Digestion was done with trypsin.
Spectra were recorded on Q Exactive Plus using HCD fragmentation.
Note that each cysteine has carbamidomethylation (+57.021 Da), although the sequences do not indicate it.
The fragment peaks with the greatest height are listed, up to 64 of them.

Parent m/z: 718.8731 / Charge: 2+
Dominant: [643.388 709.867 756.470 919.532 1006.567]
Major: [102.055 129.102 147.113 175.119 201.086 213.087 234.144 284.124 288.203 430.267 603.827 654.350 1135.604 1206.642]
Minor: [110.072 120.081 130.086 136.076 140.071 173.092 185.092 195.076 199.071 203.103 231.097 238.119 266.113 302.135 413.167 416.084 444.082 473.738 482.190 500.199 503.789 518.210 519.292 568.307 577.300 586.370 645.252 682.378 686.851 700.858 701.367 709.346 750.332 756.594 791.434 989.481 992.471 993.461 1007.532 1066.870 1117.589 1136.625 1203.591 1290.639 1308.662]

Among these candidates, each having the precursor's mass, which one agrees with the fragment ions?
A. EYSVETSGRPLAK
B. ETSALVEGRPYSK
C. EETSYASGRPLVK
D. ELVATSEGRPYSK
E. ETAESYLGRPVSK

The answer is ETAESYLGRPVSK, option E.

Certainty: confident
Labelled peaks:
a1	102.055
y1-H2O	129.102
y1-NH3	130.086
imm. Y	136.076
y1	147.113
int(TA)	173.092
int(AE)	201.086
a2	203.103
b2-H2O	213.087
b2	231.097
y2	234.144
b3-H2O	284.124
b3	302.135
b4-H2O	413.167
y4	430.267
b5-H2O	500.199
y9++	503.789
b5	518.210
y10++	568.307
y5	586.370
y11++	603.827
y6	643.388
y12++	654.350
p-H2O++	709.867
y7	756.470
y8	919.532
b9-H2O	989.481
y9	1006.567
y10-H2O	1117.589
y10	1135.604
b11	1203.591
y11	1206.642
b12	1290.639